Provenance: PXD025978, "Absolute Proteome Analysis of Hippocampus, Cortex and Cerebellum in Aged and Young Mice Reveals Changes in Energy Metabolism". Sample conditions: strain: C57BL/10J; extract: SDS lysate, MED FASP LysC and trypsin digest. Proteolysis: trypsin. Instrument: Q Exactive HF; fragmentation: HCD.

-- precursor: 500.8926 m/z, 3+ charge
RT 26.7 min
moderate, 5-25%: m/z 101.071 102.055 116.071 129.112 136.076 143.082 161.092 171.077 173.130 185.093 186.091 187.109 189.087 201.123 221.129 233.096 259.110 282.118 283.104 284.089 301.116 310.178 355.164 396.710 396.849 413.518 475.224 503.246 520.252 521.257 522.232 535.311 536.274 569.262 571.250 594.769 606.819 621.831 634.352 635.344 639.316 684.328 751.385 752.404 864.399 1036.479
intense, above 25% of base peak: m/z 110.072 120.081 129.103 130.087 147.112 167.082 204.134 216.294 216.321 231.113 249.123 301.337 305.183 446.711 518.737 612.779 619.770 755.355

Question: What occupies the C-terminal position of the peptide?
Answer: That is lysine (K).

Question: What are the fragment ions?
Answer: 147.112 y1 +K; 204.134 y2 +G; 305.183 y3 +T; 521.257 y5 +TD; 684.328 y6 +Y; 755.355 y7 +A; 446.711 y8++ +H; 475.224 y9++ +G; 1036.479 y10 +S; 518.737 y10++; 569.262 y11++ +T; 612.779 y12++ +S; 129.103 y1-H2O; 130.087 y1-NH3; 187.109 y2-NH3; 503.246 y5-H2O; 259.110 b2-H2O; 102.055 a1; 249.123 a2; 161.092 internal ST-CO; 171.077 internal ST-H2O; 189.087 internal ST; 282.118 internal SGH; 110.072 H immonium; 120.081 F immonium; 136.076 Y immonium

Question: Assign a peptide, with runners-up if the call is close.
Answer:
* EFSTSGHAYTDTGK (99%)

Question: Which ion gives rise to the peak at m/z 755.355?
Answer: Assignment for m/z 755.355: y7, i.e. the last 7 residues (AYTDTGK), charge 1+.